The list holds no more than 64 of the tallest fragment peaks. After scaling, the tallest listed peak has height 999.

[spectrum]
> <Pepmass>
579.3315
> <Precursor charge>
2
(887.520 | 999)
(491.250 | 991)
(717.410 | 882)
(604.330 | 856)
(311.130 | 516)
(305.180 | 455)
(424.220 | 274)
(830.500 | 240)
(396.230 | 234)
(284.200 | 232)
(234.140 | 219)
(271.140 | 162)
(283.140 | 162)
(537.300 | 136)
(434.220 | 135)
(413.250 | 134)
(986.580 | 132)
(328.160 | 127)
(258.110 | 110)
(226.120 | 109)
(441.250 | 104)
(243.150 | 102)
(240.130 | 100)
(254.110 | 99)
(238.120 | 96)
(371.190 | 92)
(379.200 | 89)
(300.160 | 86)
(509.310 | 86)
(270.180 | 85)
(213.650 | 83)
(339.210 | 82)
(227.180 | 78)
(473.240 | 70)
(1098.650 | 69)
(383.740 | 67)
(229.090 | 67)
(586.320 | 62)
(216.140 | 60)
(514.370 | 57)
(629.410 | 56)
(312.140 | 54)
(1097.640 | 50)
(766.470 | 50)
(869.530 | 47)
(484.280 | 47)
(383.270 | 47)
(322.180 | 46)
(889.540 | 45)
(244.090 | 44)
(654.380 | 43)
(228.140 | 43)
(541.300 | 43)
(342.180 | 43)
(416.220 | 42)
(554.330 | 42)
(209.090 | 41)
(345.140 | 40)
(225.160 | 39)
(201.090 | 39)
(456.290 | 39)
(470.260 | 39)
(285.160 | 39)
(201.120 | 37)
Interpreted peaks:
| m/z | ion |
|---|---|
| 305.180 | y3 |
| 434.220 | y4 |
| 491.250 | y5 |
| 604.330 | y6 |
| 717.410 | y7 |
| 830.500 | y8 |
| 887.520 | y9 |
| 986.580 | y10 |
| 271.140 | b3 |
| 328.160 | b4 |
| 441.250 | b5 |
| 554.330 | b6 |
| 416.220 | y4-18 |
| 473.240 | y5-18 |
| 586.320 | y6-18 |
| 254.110 | b3-17 |
| 311.130 | b4-17 |
| 424.220 | b5-17 |
| 537.300 | b6-17 |
| 243.150 | a3 |
| 413.250 | a5 |
| 258.110 | int(GEA) |
| 270.180 | int(VGL) |
| 345.140 | int(GEAS) |
| 371.190 | int(IGEA) |
Interpretation: GNVGLLIGEASK
Posterior probability: 0.99
Modified residues: none
Share of listed intensity explained: 70%
Bond coverage: 8 of 11
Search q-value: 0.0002
Source protein: Very long-chain specific acyl-CoA dehydrogenase, mitochondrial (Acadvl, P45953)
Position in protein: 496-507
Protein's organism: Rattus norvegicus
Cleavage: one end was not made by the enzyme
Order not fixed by the main ion series: G1-N2, A10-K12

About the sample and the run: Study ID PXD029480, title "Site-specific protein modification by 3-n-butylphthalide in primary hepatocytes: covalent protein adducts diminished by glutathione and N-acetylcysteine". The sample was prepared from Rattus norvegicus. Digestion enzyme: trypsin. The mass spectrometer used for acquisition was Q Exactive HF-X.